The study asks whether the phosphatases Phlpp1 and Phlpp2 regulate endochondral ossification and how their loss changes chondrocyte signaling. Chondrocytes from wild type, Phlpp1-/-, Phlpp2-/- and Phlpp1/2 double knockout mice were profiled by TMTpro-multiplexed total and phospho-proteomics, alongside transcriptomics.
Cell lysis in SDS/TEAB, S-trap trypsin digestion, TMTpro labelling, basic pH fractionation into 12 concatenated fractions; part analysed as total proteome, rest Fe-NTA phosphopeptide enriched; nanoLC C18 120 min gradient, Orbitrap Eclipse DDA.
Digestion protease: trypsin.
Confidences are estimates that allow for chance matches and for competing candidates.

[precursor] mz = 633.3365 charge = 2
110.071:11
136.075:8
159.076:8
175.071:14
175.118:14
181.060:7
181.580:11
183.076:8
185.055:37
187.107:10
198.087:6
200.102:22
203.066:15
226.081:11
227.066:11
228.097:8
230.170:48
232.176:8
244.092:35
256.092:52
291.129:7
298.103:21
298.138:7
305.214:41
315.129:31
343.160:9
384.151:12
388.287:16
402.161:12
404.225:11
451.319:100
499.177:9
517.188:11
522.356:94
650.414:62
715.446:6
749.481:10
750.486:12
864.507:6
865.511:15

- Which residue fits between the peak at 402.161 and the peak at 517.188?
  gap=115.027; residue=aspartate (D); residue mass=115.027

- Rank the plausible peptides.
  1) DSAQDVQAK(+304.21) | 0.99

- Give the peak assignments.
  * 451.32 = y1
* 522.36 = y2
* 650.41 = y3
* 256.09 = b3-H2O
* 305.21 = intact tag
* 185.06 = b2-H2O
* 244.09 = int(QD)
* 315.13 = int(AQD)
* 200.10 = int(AQ)
* 203.07 = b2
* 175.07 = a2
* 384.15 = b4-H2O
* 402.16 = b4
* 517.19 = b5
* 749.48 = y4
* 343.16 = int(QDV)
* 499.18 = b5-H2O
* 159.08 = int(SA)
* 864.51 = y5